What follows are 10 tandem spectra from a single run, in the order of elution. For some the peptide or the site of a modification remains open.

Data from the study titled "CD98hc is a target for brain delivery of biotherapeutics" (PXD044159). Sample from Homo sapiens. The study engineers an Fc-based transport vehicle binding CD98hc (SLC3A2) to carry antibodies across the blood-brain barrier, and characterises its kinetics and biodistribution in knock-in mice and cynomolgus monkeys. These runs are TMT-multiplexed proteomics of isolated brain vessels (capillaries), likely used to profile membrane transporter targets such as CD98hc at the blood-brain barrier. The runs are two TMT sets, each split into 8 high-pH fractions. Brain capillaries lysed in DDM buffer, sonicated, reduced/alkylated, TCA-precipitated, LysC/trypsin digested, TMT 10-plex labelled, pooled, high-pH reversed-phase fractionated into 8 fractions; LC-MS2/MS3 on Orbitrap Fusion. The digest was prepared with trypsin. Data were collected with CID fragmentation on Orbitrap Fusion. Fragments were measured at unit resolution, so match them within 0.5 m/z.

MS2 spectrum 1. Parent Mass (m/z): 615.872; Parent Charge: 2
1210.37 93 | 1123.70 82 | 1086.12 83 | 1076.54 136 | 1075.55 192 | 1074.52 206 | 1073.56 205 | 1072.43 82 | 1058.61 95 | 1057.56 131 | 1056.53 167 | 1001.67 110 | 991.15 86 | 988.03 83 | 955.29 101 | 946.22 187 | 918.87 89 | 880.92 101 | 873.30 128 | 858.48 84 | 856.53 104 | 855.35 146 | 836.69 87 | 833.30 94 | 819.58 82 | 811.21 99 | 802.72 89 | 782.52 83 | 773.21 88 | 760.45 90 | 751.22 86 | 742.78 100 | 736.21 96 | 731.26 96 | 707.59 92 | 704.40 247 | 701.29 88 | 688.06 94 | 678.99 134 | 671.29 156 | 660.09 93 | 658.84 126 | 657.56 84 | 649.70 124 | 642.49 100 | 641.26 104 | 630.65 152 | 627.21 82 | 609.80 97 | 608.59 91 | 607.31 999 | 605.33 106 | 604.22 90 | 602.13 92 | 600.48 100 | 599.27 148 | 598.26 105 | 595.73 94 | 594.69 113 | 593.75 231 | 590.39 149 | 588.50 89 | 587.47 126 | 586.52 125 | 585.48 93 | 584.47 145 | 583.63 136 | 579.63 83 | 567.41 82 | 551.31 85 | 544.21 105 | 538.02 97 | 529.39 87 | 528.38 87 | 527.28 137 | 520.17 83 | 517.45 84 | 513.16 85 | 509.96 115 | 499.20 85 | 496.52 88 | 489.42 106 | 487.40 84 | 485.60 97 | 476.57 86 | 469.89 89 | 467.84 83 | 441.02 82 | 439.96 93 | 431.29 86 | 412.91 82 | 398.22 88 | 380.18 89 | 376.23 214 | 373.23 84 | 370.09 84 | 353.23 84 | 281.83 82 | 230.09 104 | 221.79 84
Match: RQIENTLK(+229.16)
Certainty: almost certain
PTMs: a TMT 6/10/11-plex tag on K8; Monoisotopic mass: 1229.7295 Da; Intensity explained: 21%; Bond coverage: 6 of 7; Organism: Homo sapiens
Peak assignments: y1 = 376.23; y2 = 489.42; y3 = 590.39; y4 = 704.40; y7 = 1074.52; b3 = 398.22; b4 = 527.28; b5 = 641.26; b7 = 855.35; b3-18 = 380.18; precursor-18(2+) = 607.31

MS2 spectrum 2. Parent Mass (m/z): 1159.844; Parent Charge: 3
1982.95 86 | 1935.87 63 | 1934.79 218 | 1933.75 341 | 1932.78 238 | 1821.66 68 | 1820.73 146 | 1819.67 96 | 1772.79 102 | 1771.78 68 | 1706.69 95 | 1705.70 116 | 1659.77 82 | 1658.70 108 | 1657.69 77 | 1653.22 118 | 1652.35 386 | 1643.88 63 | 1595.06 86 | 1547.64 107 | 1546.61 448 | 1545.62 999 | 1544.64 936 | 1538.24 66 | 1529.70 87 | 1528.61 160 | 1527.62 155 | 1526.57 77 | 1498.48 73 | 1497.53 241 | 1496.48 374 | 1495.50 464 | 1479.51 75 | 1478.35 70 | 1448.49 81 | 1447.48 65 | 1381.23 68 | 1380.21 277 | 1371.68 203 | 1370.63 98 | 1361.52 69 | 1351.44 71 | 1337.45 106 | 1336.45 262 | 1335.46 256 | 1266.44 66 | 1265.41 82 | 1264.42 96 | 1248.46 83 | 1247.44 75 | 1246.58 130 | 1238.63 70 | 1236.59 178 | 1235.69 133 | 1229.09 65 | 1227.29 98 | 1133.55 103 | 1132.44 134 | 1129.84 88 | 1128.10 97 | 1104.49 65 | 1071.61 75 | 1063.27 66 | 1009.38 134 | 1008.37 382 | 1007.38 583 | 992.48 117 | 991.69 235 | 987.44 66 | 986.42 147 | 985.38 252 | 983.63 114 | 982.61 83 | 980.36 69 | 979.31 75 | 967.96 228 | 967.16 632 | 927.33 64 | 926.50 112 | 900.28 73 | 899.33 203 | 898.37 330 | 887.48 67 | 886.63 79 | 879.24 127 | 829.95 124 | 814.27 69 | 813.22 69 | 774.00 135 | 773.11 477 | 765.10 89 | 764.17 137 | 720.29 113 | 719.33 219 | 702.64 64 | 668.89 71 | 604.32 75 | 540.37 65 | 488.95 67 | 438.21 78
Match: (+229.16)-GTSEDC(+57.02)QPC(+57.02)AC(+57.02)PLNIPSN(+0.98)NFSPTC(+57.02)HLDR
Certainty: about even
Lower-ranked matches: (+229.16)-GTSEDC(+57.02)QPC(+57.02)AC(+57.02)PLNIPSNN(+0.98)FSPTC(+57.02)HLDR, less likely; (+229.16)-GTSEDC(+57.02)Q(+0.98)PC(+57.02)AC(+57.02)PLNIPSNNFSPTC(+57.02)HLDR, less likely
These differ only in where the modification sits.
Organism: Homo sapiens
Peak assignments (first sequence): y4 = 540.37; y7 = 898.37; y8 = 985.38; y9 = 1132.44; y10 = 1246.58; y11 = 1361.52; y12 = 1448.49; y13 = 1545.62; y14 = 1658.70; y14(2+) = 829.95; y15 = 1772.79; y17 = 1982.95; y23(2+) = 1380.21; b4 = 604.32; b5 = 719.33; b6 = 879.24; b7 = 1007.38; b8 = 1104.49; b9 = 1264.42; b10 = 1335.46; b11 = 1495.50; b13 = 1705.70; b14 = 1819.67; b15 = 1932.78; b15(2+) = 967.16; b25(2+) = 1538.24; b26(2+) = 1595.06; b27(2+) = 1652.35; y13-18 = 1527.62; y13-17 = 1528.61; b5 iso1 = 720.29; y7 iso1 = 899.33; y8 iso1 = 986.42; b7 iso1 = 1008.37; y9 iso1 = 1133.55; b9 iso1 = 1265.41; b10 iso1 = 1336.45; b11 iso1 = 1496.48; y13-17 iso1 = 1529.70; y13 iso1 = 1546.61; y14 iso1 = 1659.77; b13 iso1 = 1706.69; b15 iso1 = 1933.75

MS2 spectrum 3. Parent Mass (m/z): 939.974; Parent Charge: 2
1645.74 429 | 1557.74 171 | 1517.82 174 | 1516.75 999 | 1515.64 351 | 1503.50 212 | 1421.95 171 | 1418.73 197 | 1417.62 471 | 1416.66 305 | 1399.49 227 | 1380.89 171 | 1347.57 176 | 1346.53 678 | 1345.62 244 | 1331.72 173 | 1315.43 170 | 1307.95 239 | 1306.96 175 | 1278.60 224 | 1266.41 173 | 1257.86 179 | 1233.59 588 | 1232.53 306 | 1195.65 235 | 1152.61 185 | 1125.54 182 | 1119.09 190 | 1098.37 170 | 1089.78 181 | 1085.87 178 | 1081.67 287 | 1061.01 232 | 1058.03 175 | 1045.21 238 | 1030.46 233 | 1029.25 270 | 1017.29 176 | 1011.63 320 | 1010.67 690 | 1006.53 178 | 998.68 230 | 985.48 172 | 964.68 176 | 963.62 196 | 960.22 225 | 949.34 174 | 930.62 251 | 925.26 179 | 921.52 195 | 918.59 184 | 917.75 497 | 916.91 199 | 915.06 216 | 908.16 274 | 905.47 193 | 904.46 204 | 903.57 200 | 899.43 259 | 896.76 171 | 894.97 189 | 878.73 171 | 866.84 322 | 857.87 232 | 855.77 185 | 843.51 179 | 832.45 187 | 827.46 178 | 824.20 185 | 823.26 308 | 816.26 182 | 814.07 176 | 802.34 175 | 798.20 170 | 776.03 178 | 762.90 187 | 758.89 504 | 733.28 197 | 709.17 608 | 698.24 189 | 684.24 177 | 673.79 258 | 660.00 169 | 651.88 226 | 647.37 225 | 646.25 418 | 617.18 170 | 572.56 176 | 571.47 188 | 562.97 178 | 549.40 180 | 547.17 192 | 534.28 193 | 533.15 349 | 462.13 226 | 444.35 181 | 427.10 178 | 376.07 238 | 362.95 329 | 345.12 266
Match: (+229.16)-EGMVSSGQ(+0.98)NLLAVESQ
Certainty: about even
Lower-ranked matches: (+229.16)-EGMVSSGQN(+0.98)LLAVESQ, less likely
These differ only in where the modification sits.
Peak assignments (first sequence): y3 = 362.95; y4 = 462.13; y5 = 533.15; y12 = 1233.59; b3 = 547.17; b5 = 733.28; b8 = 1006.53; b11 = 1346.53; b12 = 1417.62; b13 = 1516.75; b14 = 1645.74; b6-18 = 802.34; y6 or b4 = 646.25; b11 iso1 = 1347.57; b12 iso1 = 1418.73; b13 iso1 = 1517.82

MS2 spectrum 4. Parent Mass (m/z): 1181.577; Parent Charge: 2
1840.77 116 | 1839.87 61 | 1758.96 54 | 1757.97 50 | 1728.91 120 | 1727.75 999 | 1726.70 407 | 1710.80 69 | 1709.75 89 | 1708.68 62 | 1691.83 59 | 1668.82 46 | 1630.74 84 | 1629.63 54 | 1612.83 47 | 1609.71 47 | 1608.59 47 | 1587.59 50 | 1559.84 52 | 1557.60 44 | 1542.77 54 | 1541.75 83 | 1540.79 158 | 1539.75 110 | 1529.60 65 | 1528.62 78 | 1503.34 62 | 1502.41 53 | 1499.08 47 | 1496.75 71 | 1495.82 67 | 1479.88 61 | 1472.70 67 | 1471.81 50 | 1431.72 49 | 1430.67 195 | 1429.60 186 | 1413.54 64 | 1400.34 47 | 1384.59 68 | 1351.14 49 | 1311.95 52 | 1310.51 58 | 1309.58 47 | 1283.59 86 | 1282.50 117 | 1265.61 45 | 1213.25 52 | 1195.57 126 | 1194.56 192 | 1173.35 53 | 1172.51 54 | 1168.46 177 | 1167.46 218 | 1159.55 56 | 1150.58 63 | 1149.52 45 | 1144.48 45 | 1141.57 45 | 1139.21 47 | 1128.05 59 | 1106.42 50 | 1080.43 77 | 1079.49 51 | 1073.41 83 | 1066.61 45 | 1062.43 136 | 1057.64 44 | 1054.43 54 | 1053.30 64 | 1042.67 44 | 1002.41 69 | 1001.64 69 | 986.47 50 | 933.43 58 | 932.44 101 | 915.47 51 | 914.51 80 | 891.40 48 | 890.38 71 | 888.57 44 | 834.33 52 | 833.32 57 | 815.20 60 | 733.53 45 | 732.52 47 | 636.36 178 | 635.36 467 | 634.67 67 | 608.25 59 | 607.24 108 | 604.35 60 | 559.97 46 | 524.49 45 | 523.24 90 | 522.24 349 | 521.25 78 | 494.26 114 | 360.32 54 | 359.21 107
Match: (+229.16)-EYIPTVFDN(+0.98)YSAQSAVDGR
Certainty: about even
Lower-ranked matches: (+229.16)-EYIPTVFDNYSAQ(+0.98)SAVDGR, less likely
These differ only in where the modification sits.
Peak assignments (first sequence): y6 = 604.35; y9 = 890.38; y11 = 1168.46; y13 = 1430.67; y16 = 1727.75; y17 = 1840.77; y18(2+) = 1002.41; b1 = 359.21; b2 = 522.24; b3 = 635.36; b6 = 932.44; b7 = 1079.49; b8 = 1194.56; b9 = 1309.58; b10 = 1472.70; b11 = 1559.84; y11-18 = 1150.58; y13-17 = 1413.54; y16-18 = 1709.75; b6-18 = 914.51; a2 = 494.26; a3 = 607.24; y15 or b12 = 1630.74; precursor-18(2+) = 1172.51; b2 iso1 = 523.24; b3 iso1 = 636.36; y9 iso1 = 891.40; b6 iso1 = 933.43; b8 iso1 = 1195.57; y13 iso1 = 1431.72; y16 iso1 = 1728.91

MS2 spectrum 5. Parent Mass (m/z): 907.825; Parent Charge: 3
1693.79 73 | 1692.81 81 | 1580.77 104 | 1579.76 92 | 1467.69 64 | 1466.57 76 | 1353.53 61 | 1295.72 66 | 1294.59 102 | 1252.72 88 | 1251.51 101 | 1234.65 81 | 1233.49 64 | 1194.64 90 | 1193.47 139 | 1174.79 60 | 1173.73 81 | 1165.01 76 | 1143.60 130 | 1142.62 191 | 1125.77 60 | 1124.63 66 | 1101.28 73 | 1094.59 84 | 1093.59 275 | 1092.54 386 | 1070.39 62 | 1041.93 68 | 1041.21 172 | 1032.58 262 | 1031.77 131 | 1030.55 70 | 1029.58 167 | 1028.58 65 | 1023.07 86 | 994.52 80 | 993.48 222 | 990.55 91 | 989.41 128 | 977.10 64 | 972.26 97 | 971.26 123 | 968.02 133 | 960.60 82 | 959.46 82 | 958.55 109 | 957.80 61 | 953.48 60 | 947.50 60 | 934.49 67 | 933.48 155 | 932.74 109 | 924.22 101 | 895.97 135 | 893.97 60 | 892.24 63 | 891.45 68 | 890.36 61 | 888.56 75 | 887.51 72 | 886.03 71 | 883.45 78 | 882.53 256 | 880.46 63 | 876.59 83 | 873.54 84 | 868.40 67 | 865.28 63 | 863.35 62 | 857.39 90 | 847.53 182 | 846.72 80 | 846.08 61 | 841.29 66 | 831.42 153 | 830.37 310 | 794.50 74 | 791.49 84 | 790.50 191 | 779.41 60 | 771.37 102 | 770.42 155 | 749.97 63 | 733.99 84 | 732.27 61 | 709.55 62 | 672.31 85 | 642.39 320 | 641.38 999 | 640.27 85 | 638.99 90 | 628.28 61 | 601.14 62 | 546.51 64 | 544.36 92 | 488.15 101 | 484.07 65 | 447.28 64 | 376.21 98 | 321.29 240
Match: (+229.16)-SDIDAVYVTTN(+0.98)GIIATSEPPAK(+229.16)
Certainty: more likely than not
Peak assignments: y1 = 376.21; y2 = 447.28; y3 = 544.36; y4 = 641.38; y4(2+) = 321.29; y5 = 770.42; y6 = 857.39; y7 = 958.55; y8 = 1029.58; y9 = 1142.62; y18(2+) = 1031.77; b6 = 830.37; b7 = 993.48; b8 = 1092.54; b9 = 1193.47; b10 = 1294.59; b12 = 1466.57; b12(2+) = 733.99; b13 = 1579.76; b13(2+) = 790.50; b14 = 1692.81; b15(2+) = 882.53; b16(2+) = 933.48; b18(2+) = 1041.21; b21(2+) = 1173.73; y9-18 = 1124.63; b15-18(2+) = 873.54; y4 iso1 = 642.39; b6 iso1 = 831.42; y7 iso1 = 959.46; b7 iso1 = 994.52; y8 iso1 = 1030.55; b8 iso1 = 1093.59; y9 iso1 = 1143.60; b9 iso1 = 1194.64; b12 iso1 = 1467.69; b13 iso1 = 1580.77; b14 iso1 = 1693.79

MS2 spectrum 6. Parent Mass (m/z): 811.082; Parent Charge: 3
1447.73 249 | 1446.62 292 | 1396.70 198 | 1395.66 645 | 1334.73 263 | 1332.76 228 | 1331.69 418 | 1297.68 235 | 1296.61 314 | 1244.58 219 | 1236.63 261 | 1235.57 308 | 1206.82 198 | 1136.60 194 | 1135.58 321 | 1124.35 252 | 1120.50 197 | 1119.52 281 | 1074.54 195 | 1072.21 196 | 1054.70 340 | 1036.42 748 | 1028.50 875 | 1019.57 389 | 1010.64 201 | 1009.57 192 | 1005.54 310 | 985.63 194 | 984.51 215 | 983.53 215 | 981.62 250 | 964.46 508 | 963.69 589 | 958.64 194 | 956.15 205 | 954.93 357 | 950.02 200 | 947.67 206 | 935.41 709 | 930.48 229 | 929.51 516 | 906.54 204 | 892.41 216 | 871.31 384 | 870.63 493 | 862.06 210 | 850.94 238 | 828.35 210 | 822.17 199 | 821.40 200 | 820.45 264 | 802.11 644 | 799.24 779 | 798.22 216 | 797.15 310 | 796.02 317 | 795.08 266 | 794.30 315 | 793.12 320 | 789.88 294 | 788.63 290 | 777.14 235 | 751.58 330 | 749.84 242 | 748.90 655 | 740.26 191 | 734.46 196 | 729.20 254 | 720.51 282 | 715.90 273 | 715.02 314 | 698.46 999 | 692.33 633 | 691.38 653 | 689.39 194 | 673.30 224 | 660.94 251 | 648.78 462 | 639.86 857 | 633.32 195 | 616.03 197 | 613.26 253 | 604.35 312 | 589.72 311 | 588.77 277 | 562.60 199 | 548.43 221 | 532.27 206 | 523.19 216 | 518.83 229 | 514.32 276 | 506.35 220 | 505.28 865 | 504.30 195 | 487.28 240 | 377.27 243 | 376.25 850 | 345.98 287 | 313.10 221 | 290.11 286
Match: (+229.16)-TFLETSTDTAVTN(+0.98)EWEK(+229.16)
Certainty: almost certain
PTMs: a TMT 6/10/11-plex tag on the N-terminus, deamidation on N13 and a TMT 6/10/11-plex tag on K17; Monoisotopic mass: 2430.2208 Da; Intensity explained: 39%; Bond coverage: 10 of 16; Organism: Homo sapiens
Peak assignments: y1 = 376.25; y2 = 505.28; y3 = 691.38; y4 = 820.45; y5 = 935.41; y6 = 1036.42; y6(2+) = 518.83; y7 = 1135.58; b4 = 720.51; b7 = 1009.57; b9(2+) = 613.26; b10 = 1296.61; b10(2+) = 648.78; b11 = 1395.66; b11(2+) = 698.46; b12(2+) = 748.90; b14(2+) = 871.31; b16(2+) = 1028.50; y2-18 = 487.28; b10-18(2+) = 639.86; b11-18(2+) = 689.39; b14-18(2+) = 862.06; b15-18(2+) = 954.93; b16-18(2+) = 1019.57; y1 iso1 = 377.27; y2 iso1 = 506.35; y7 iso1 = 1136.60; b10 iso1 = 1297.68; b11 iso1 = 1396.70

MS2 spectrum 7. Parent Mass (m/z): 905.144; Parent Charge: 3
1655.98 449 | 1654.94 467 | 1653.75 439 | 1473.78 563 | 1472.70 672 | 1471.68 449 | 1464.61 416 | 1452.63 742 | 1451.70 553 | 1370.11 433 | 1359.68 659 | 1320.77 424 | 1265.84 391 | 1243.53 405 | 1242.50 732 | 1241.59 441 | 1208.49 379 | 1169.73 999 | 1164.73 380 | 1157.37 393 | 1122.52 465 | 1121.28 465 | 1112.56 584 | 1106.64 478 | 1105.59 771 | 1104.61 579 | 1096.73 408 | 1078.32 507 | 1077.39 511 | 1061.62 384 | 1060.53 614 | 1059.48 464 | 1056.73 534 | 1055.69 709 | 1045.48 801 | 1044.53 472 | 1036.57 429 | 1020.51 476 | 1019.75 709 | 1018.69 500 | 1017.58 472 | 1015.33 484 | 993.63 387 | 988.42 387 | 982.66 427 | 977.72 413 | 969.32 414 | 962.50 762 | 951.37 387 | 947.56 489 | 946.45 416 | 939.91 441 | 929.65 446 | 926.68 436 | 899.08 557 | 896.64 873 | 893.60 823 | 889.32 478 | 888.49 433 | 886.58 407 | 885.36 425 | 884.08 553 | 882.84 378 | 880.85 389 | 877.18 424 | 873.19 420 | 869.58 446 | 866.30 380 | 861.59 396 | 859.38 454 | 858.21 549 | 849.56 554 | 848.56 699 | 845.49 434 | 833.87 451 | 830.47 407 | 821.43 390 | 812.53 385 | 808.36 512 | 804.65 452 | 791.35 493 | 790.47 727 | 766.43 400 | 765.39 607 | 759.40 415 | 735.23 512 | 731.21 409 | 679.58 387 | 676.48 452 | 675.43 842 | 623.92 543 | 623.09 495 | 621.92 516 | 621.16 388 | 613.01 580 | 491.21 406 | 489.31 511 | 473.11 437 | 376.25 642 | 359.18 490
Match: (+229.16)-QDN(+0.98)TEELWLLHSNIDAIDK(+229.16)
Certainty: about even
Lower-ranked matches: (+229.16)-Q(+0.98)DNTEELWLLHSNIDAIDK(+229.16), less likely; (+229.16)-QDNTEELWLLHSN(+0.98)IDAIDK(+229.16), less likely; (+229.16)-QDNTEELWLLHSNIDAIDK(+229.16) isolated at M+1, less likely
Organism: Homo sapiens
Peak assignments (first sequence): y1 = 376.25; y2 = 491.21; y4 = 675.43; y5 = 790.47; y7 = 1017.58; y8 = 1104.61; y9 = 1241.59; y13(2+) = 884.08; y17(2+) = 1121.28; b7 = 1060.53; b9 = 1359.68; b10 = 1472.70; b14(2+) = 962.50; b16(2+) = 1055.69; b18(2+) = 1169.73; y4 iso1 = 676.48; b7 iso1 = 1061.62; b10 iso1 = 1473.78

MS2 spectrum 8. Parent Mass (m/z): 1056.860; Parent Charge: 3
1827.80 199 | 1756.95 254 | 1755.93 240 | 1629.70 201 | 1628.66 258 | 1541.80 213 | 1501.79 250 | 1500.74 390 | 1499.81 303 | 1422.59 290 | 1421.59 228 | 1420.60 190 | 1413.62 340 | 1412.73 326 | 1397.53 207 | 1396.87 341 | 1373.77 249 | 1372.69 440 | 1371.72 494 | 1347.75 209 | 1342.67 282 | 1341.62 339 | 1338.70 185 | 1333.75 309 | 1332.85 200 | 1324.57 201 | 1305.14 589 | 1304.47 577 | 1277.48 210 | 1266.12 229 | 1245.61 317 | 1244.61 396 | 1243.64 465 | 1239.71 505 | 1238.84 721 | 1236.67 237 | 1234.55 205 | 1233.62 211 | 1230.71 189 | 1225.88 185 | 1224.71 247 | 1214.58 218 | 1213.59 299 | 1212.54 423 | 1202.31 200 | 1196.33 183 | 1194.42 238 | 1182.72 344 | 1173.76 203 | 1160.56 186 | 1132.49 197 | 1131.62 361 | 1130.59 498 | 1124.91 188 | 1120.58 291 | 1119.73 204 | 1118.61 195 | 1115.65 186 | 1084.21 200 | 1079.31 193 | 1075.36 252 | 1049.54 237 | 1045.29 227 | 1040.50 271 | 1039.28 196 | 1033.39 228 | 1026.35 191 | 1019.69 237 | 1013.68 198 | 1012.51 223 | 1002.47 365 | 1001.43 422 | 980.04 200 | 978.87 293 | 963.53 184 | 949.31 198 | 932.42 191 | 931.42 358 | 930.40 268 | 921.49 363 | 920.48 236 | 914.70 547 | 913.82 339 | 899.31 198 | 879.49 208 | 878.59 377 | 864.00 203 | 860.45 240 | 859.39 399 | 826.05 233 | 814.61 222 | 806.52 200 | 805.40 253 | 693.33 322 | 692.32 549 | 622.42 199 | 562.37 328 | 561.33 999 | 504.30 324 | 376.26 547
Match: (+229.16)-EQTTGLAAELQQQQ(+0.98)AEYEDLMGQK(+229.16)
Certainty: less likely
Lower-ranked matches: (+229.16)-EQTTGLAAELQQQ(+0.98)QAEYEDLMGQK(+229.16), less likely; (+229.16)-EQTTGLAAELQQ(+0.98)QQAEYEDLMGQK(+229.16), less likely; (+229.16)-EQTTGLAAELQ(+0.98)QQQAEYEDLMGQK(+229.16), less likely
These differ only in where the modification sits.
Organism: Homo sapiens
Peak assignments (first sequence): y1 = 376.26; y2 = 504.30; y3 = 561.33; y4 = 692.32; y6 = 920.48; y7 = 1049.54; y8 = 1212.54; y9 = 1341.62; y10 = 1412.73; y11 = 1541.80; y13(2+) = 899.31; y14(2+) = 963.53; b6 = 859.39; b7 = 930.40; b8 = 1001.43; b9 = 1130.59; b10 = 1243.64; b11 = 1371.72; b12 = 1499.81; b13(2+) = 814.61; b15 = 1827.80; b15(2+) = 914.70; b16(2+) = 978.87; b18(2+) = 1124.91; b19(2+) = 1182.72; b20(2+) = 1238.84; b21(2+) = 1304.47; b19-18(2+) = 1173.76; y5 or b13-18(2+) = 805.40; y9-17 or b22-18(2+) = 1324.57; y3 iso1 = 562.37; y4 iso1 = 693.33; b6 iso1 = 860.45; b9 iso1 = 1131.62; y8 iso1 = 1213.59; b10 iso1 = 1244.61; y9 iso1 = 1342.67; b11 iso1 = 1372.69; y10 iso1 = 1413.62

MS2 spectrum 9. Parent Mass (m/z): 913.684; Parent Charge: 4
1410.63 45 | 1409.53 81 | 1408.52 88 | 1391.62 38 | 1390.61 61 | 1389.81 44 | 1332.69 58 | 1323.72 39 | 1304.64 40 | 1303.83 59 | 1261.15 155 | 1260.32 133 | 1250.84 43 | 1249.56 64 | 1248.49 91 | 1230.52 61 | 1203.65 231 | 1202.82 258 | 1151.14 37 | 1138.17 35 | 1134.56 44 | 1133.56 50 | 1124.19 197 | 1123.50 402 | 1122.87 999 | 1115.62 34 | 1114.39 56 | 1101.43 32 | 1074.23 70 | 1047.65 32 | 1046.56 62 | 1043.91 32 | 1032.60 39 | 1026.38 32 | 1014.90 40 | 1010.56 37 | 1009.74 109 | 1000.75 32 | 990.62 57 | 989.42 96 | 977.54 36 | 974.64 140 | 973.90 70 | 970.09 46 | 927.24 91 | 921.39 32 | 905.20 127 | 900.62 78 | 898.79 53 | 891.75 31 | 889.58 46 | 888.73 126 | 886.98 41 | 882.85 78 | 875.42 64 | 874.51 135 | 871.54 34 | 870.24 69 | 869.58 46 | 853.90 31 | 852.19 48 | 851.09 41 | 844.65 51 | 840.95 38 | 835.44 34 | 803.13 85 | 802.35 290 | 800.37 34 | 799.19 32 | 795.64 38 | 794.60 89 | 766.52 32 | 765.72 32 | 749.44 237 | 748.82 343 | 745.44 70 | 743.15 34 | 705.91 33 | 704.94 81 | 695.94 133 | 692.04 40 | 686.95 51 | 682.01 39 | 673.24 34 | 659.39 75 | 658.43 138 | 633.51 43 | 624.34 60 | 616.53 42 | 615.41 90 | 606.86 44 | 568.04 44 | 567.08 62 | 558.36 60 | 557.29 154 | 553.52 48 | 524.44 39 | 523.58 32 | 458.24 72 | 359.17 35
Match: unassigned

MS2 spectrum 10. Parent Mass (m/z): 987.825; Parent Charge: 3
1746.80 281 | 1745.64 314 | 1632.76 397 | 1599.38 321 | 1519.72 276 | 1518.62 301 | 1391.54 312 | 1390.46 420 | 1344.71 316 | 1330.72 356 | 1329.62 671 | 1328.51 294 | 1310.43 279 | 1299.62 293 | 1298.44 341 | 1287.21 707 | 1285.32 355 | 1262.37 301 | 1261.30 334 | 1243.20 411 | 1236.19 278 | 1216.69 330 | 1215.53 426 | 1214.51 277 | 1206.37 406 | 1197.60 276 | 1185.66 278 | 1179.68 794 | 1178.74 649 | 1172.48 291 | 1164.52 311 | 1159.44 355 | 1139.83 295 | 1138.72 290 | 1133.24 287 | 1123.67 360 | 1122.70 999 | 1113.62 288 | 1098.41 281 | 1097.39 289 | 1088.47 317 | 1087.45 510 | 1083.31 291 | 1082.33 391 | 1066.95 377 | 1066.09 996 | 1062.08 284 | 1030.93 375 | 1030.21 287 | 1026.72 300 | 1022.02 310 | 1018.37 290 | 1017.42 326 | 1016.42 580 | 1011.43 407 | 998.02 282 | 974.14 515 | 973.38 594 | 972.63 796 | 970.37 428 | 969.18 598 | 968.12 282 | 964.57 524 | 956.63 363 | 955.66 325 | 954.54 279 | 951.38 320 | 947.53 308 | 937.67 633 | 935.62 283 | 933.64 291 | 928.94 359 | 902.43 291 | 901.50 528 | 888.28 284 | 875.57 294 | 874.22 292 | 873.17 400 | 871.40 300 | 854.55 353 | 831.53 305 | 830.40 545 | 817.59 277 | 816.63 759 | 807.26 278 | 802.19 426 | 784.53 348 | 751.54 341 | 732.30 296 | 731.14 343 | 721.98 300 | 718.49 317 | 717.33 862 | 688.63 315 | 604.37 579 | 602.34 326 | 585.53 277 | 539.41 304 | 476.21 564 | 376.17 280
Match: (+229.16)-LQMEAGLC(+57.02)EEQ(+0.98)LNQADALLQSDVR
Certainty: about even
Lower-ranked matches: (+229.16)-LQMEAGLC(+57.02)EEQLNQADALLQSDVR isolated at M+1, less likely; (+229.16)-LQMEAGLC(+57.02)EEQLN(+0.98)QADALLQSDVR, less likely
Organism: Homo sapiens
Peak assignments (first sequence): y4 = 476.21; y5 = 604.37; y6 = 717.33; y7 = 830.40; y8 = 901.50; y9 = 1016.42; y10 = 1087.45; y11 = 1215.53; y12 = 1329.62; y13(2+) = 721.98; y23(2+) = 1310.43; b3 = 602.34; b4 = 731.14; b5 = 802.19; b10 = 1390.46; b12 = 1632.76; b16(2+) = 1030.93; b19(2+) = 1179.68; b21(2+) = 1287.21; b22(2+) = 1344.71; y11-18 = 1197.60; b7-18 = 954.54; y6 iso1 = 718.49; y7 iso1 = 831.53; y8 iso1 = 902.43; y9 iso1 = 1017.42; y10 iso1 = 1088.47; y11 iso1 = 1216.69; y12 iso1 = 1330.72; b10 iso1 = 1391.54